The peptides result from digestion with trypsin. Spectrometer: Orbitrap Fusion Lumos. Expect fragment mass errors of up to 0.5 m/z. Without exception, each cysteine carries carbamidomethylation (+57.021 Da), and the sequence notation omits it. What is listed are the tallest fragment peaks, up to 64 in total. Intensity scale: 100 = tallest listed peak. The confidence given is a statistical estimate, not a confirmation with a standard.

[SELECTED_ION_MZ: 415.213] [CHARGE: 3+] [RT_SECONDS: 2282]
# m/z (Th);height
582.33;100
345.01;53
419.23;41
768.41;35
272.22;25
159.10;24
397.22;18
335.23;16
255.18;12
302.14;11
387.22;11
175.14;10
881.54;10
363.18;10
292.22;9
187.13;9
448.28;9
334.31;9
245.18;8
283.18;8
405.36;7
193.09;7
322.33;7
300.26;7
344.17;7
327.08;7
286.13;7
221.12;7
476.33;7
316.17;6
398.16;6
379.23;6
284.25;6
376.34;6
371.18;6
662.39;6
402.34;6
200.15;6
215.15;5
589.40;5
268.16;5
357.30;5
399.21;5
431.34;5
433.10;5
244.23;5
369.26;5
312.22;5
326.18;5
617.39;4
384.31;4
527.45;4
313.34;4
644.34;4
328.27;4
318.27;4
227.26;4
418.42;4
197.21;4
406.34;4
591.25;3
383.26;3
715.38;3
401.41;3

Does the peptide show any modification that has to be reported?
The answer is no.

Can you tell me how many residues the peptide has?
The peptide is 10 residues long.

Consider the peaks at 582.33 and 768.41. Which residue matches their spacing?
Between the peaks lies a gap of 186.08, matching tryptophan (W), for which the residue mass is 186.08.

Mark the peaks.
175.14 [y1] | 272.22 [y2] | 419.23 [y3] | 582.33 [y4] | 768.41 [y5] | 881.54 [y6] | 200.15 [b3] | 363.18 [b4] | 476.33 [b5] | 662.39 [b6] | 255.18 [y2-NH3] | 644.34 [b6-H2O] | 335.23 [a4] | 448.28 [a5] | 159.10 [Imm-W]

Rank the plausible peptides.
AAGYLWYFPR, firm

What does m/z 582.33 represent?
m/z 582.33: y4, the last 4 residues (YFPR), charge 1+.

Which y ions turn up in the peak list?
y1, y2, y3, y4, y5 and y6.